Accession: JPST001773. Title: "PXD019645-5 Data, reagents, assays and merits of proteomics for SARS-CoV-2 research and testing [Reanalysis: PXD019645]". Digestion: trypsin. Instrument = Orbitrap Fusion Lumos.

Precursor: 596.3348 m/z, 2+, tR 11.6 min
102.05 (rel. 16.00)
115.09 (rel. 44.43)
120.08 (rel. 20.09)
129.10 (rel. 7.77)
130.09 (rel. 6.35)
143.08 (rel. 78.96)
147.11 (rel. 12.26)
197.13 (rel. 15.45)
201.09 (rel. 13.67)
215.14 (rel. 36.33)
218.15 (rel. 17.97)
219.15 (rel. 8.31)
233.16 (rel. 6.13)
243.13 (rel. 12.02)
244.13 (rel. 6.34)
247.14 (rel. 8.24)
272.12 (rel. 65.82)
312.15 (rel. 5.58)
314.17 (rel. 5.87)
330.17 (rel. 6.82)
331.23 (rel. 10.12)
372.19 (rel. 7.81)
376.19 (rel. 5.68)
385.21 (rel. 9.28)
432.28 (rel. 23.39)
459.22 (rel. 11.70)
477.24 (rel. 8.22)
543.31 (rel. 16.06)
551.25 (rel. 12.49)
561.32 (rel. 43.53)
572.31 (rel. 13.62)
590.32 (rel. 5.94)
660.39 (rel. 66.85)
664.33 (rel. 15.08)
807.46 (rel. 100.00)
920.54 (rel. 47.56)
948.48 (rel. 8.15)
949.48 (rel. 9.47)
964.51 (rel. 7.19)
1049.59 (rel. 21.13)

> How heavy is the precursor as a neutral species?
The calculation (m/z − 1.00728) × 2 returns 1190.655 Da.

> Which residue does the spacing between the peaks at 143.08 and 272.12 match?
Peak-to-peak difference 129.04; matches glutamate (E), residue mass 129.04.

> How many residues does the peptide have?
It contains 11 residues.

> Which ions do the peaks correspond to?
y1 +K 147.11; y2 +A 218.15; y3 +I 331.23; y4 +T 432.28; y5 +E 561.32; y6 +V 660.39; y7 +F 807.46; y8 +L 920.54; y9 +E 1049.59; b2 +AA 143.08; b3 +E 272.12; b4 +L 385.21; y1-H2O 129.10; y1-NH3 130.09; y5-H2O 543.31; a2 115.09; a3 244.13; int. TI-H2O 197.13; int. AE 201.09; int. TI 215.14; int. FV-CO 219.15; int. EL 243.13; int. FV 247.14; int. VET-H2O 312.15; int. AEL 314.17; int. VET 330.17; int. FVE 376.19; int. FVET 477.24; immonium E 102.05; immonium F 120.08

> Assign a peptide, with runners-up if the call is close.
AAELFVETIAK - 0.99

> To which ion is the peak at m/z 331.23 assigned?
Assignment for m/z 331.23: y3, i.e. the last 3 residues (IAK), charge 1+.